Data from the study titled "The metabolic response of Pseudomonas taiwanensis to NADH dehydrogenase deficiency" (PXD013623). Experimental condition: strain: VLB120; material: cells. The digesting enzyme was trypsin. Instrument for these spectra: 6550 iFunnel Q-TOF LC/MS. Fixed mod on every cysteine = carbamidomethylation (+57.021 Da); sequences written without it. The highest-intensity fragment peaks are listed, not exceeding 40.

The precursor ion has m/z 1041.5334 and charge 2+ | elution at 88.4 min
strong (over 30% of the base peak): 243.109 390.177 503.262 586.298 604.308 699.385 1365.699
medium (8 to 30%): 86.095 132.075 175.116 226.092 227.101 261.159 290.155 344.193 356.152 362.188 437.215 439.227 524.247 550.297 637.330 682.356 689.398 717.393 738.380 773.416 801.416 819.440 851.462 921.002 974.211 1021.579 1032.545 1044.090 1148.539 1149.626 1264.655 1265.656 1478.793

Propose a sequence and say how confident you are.
NQFLTLTN[Deamidated]GAGILTSIFDR (99%)

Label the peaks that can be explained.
[(86.095, "imm(L/I)"), (175.116, "y1"), (243.109, "b2"), (261.159, "int. FL"), (390.177, "b3"), (437.215, "y3"), (503.262, "b4"), (550.297, "y4"), (586.298, "b5-H2O"), (604.308, "b5"), (637.330, "y5"), (689.398, "a6"), (699.385, "b6-H2O"), (717.393, "b6"), (738.380, "y6"), (801.416, "b7-NH3"), (851.462, "y7"), (1032.545, "precursor-H2O++"), (1149.626, "y11"), (1264.655, "y12"), (1265.656, "y12 isotope"), (1365.699, "y13"), (1478.793, "y14")]

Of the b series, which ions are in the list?
b2, b3, b4, b5 and b6.

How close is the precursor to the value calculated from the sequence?
theoretical_mz=1041.5469; error=-13.0 ppm.